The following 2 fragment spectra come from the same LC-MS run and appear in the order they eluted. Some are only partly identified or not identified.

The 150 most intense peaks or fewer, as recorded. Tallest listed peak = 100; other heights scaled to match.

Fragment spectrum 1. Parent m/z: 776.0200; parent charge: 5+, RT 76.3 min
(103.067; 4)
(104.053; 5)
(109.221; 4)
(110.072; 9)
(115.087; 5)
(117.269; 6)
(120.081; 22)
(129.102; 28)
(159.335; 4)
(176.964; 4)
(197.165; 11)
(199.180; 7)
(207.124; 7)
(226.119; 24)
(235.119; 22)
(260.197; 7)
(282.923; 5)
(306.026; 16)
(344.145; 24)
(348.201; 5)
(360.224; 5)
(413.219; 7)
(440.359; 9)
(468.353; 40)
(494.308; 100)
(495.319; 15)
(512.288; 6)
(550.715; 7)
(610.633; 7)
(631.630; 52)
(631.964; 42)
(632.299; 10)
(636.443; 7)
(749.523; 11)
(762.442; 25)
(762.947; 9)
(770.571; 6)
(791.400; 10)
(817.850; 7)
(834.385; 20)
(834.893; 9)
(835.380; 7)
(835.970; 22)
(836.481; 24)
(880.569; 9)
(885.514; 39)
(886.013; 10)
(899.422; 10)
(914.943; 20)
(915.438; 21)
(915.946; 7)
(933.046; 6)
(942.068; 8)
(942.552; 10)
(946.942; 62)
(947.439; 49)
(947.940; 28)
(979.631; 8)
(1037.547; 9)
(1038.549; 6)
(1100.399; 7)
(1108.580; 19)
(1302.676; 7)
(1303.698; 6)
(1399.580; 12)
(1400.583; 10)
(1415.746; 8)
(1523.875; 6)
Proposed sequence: KILIPALMVTAEKDFVLVPQMSQHM[+15.9949]EDWIPHLK isolated at M+2 - 0.55; or KILIPALMVTAEKDFVLVPQM[+15.9949]SQHMEDWIPHLK isolated at M+2 - 0.35
Too few site-determining ions to place the modification firmly.
Protein: Bifunctional epoxide hydrolase 2 (EPHX2, P34913) | Observed mass: 3875.064 Da (M+2 peak)
Fragment matches, taking the likeliest candidate:
mz,ion
494.308,y4
946.942,y15(2+)
631.630,y15(3+)
947.439,y15(2+) 13C
631.964,y15(3+) 13C
468.353,b4
885.514,b16(2+)
947.940,y15(2+) 13C2
129.102,y1-18
762.442,b14(2+)
226.119,int PQ
120.081,immonium F
835.970,b15(2+)
235.119,int PH
915.438,y15-64(2+) 13C
914.943,y15-64(2+)
834.385,y13(2+)
749.523,b7
632.299,y15(3+) 13C2
886.013,b16(2+) 13C
110.072,immonium H
762.947,b14(2+) 13C
1037.547,y8
880.569,b8
440.359,a4
834.893,y13(2+) 13C
979.631,b9
942.068,b17(2+)
413.219,int PALM
636.443,b6
207.124,int PH-28
260.197,y2
915.946,y15-64(2+) 13C2
1038.549,y8 13C
1523.875,b14
512.288,int PALMV
933.046,b17-18(2+)
348.201,int IPH
104.053,immonium M
360.224,int FVL

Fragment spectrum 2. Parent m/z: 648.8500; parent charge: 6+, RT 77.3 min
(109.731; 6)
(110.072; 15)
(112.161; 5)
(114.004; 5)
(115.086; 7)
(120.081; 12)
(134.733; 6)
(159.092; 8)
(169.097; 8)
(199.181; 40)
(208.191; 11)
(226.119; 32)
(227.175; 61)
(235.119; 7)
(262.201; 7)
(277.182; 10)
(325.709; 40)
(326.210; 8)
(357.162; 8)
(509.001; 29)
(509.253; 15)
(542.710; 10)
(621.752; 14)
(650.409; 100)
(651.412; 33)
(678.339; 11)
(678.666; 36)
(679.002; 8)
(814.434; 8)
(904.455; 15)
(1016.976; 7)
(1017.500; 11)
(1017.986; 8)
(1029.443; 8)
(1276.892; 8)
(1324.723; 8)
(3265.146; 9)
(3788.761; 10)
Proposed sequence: ILIPALMVTAEKDFVLVPQ[+0.9840]MSQHMEDWIPHLKR isolated at M+1 - 0.30; or ILIPALMVTAEKDFVLVPQMSQHMEDWIPHLKR isolated at M+2 - 0.20; or ILIPALMVTAEKDFVLVPQMSQ[+0.9840]HMEDWIPHLKR isolated at M+1 - 0.05; or other - 0.45
Either deamidation, or the instrument picked a heavier isotope.
Observed mass: 3887.056 Da (M+1 peak)
Fragment matches, taking the likeliest candidate:
mz,ion
227.175,b2
199.181,a2
325.709,y5(2+)
678.666,y16(3+)
904.455,y14(2+)
110.072,immonium H
120.081,immonium F
1017.500,y16(2+)
277.182,y4(2+)
159.092,immonium W
169.097,int PA
679.002,y16(3+) 13C
326.210,y5(2+) 13C
235.119,int PH

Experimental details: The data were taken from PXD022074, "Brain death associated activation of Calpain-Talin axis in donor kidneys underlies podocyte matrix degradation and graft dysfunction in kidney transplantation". Species sampled: Homo sapiens. Recorded for this sample: run type: fraction series; material: kidney cortex biopsy, pooled; fraction: gel slice 12. Peptides were generated by digestion with trypsin. The data come from Q Exactive HF.